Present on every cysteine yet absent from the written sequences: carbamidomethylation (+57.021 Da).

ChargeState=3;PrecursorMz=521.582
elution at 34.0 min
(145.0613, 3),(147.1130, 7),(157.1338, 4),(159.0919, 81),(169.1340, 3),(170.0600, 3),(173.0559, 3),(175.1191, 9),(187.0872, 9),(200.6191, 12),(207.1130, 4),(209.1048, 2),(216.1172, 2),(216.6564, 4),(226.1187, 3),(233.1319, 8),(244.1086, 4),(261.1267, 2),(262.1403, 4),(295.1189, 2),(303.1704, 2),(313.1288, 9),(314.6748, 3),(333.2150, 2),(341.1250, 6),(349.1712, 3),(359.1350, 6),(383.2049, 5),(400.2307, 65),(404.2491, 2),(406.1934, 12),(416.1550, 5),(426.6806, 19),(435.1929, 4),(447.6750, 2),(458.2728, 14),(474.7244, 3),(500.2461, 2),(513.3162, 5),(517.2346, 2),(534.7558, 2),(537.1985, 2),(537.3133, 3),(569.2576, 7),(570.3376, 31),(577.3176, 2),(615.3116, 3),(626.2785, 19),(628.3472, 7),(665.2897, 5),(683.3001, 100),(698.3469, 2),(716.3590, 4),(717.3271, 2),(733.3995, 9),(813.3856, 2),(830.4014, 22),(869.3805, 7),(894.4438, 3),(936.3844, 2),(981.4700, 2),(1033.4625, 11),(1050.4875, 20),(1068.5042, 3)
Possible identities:
1) M[+15.9949]ISFSSGGENPHGVK, high
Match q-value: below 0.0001 | Source protein: procollagen-proline 3-dioxygenase (P3H2, A6QLY3) | Species: Bos taurus | Measured neutral mass: 1561.724 Da | Order not shown by the fragments: M1-I2, S3-F4, G7-N10, P11-V14
Annotated peaks: 147.1130 -> y1 +K, 537.3133 -> y5, 894.4438 -> y9, 981.4700 -> y10 +S, 1068.5042 -> y11 +S, 534.7558 -> y11²⁺, 261.1267 -> b2 +M[+15.9949]I, 1050.4875 -> y11-H2O, 233.1319 -> a2, 500.2461 -> parent-CH4SO³⁺
Probable second peptide in the scan: DGWGGYGSDK [z=2] - 173.0559 -> b2, 262.1403 -> y2, 349.1712 -> y3, 359.1350 -> b3, 406.1934 -> y4, 416.1550 -> b4, 569.2576 -> y5, 626.2785 -> y6, 683.3001 -> y7, 869.3805 -> y8

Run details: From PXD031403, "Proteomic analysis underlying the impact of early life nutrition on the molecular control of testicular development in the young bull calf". Origin (species): Bos taurus. The digestion used trypsin. Precursors were fragmented using HCD; instrument: Q Exactive.